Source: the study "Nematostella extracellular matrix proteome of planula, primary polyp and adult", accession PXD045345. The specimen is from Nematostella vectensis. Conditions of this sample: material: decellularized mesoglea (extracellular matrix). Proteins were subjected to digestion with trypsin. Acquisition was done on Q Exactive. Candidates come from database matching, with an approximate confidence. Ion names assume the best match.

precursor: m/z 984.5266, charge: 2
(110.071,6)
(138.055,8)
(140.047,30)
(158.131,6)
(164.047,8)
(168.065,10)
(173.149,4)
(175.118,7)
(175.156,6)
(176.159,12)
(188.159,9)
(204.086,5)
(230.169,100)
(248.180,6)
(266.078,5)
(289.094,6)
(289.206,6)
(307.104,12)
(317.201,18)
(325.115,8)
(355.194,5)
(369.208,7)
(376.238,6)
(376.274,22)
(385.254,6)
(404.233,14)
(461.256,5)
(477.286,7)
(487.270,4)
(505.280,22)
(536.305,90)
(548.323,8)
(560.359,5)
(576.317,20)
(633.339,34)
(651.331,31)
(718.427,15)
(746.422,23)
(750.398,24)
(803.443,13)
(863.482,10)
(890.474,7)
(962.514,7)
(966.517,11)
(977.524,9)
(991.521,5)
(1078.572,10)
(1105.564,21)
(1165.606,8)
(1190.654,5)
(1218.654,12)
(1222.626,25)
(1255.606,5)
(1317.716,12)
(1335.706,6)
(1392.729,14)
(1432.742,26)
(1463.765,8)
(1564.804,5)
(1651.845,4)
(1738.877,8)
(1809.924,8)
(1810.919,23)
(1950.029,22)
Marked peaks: 376.274 (y1); 536.305 (y2); 651.331 (y3); 750.398 (y4); 863.482 (y5); 977.524 (y6); 1078.572 (y7); 1165.606 (y8); 1222.626 (y9); 1335.706 (y10); 1392.729 (y11); 1463.765 (y12); 1564.804 (y13); 1651.845 (y14); 317.201 (b1); 404.233 (b2); 505.280 (b3); 576.317 (b4); 633.339 (b5); 746.422 (b6); 803.443 (b7); 890.474 (b8); 991.521 (b9); 1105.564 (b10); 1218.654 (b11); 1317.716 (b12); 1432.742 (b13); 487.270 (b3-H2O); 289.206 (a1); 376.238 (a2); 477.286 (a3); 548.323 (a4); 718.427 (a6); 1190.654 (a11); 230.169 (cleaved tag)
ID: [TMT6plex]-SSTAGLGSTNIVDC[Carbamidomethyl]K[TMT6plex]
Reliability: confident
Other contenders: n/a
Calculated mass: 1967.0399 Da
Mass error: -0.7 ppm
Explained intensity: 71%
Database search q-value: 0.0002
Protein match: Sushi, von Willebrand factor type A, EGF and pentraxin domain-containing protein 1-like (NEMVEDRAFT_v1g125015, A7SNM7)
Location: 70-84
Measured neutral mass: 1967.039 Da
Order not fixed by the main ion series: none